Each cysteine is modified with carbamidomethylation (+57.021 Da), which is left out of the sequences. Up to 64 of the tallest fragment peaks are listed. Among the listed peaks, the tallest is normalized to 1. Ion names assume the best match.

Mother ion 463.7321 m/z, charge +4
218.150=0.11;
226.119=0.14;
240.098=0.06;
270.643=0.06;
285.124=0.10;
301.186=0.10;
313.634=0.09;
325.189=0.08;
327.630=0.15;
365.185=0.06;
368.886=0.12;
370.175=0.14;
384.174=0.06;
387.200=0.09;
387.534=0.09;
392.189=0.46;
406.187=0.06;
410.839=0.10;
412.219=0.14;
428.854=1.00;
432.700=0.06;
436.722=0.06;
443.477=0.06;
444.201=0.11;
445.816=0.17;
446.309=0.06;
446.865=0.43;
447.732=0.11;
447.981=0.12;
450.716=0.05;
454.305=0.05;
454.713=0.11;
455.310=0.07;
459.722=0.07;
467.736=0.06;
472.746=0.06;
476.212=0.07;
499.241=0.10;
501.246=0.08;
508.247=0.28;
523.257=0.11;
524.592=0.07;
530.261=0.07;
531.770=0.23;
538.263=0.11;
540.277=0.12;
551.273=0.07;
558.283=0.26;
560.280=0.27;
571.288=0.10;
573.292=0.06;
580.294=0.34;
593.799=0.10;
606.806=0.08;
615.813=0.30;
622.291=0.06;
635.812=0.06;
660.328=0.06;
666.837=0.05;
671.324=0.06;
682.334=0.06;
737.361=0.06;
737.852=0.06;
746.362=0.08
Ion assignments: no ion series assigned
Sequence: unknown

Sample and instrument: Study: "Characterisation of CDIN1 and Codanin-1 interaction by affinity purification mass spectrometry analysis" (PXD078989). The biological source of the sample is Homo sapiens. Recorded for this sample: strain: HUDEP-2. Digestion was done with trypsin. Acquired on Q Exactive with HCD.